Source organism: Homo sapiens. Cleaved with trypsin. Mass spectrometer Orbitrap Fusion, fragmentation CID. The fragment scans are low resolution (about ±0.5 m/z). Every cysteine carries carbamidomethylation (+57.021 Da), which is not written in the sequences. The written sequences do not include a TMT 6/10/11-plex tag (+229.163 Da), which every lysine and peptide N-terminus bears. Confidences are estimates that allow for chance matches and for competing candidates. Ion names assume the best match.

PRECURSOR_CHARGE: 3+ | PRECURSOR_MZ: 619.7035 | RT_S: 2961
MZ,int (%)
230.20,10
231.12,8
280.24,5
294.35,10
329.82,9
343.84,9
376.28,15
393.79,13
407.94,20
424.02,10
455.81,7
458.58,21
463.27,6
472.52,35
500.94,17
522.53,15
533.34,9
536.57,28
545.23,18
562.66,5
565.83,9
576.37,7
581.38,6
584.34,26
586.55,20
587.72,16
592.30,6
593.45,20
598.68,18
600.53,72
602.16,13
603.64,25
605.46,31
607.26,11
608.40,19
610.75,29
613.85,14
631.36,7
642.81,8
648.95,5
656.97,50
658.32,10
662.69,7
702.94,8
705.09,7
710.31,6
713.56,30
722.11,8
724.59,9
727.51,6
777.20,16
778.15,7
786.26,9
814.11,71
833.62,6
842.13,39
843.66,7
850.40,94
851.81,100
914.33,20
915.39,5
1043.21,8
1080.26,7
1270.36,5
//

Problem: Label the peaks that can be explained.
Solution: 545.23: y4; 658.32: y5; 329.82: y5²⁺; 786.26: y6; 393.79: y6²⁺; 914.33: y8; 522.53: y9²⁺; 586.55: y10²⁺; 294.35: b1²⁺; 343.84: b2²⁺; 407.94: b3²⁺; 472.52: b4²⁺; 500.94: b5²⁺; 536.57: b6²⁺; 600.53: b7²⁺; 656.97: b8²⁺; 713.56: b9²⁺; 777.20: b10²⁺; 842.13: b11²⁺; 613.85: precursor-H2O³⁺; 915.39: y8 iso1

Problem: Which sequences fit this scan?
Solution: KVQEGAQILQER, high, 99%

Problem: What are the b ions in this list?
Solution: b1, b2, b3, b4, b5, b6, b7, b8, b9, b10 and b11.

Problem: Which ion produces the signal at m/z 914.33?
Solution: The peak at m/z 914.33 is y8: the last 8 residues (GAQILQER), charge 1+.

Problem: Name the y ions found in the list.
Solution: y4, y5, y6, y8, y9 and y10.

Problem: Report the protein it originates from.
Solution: E3 ubiquitin-protein ligase TRIM62 (TRIM62, Q9BVG3), residues 224 to 235.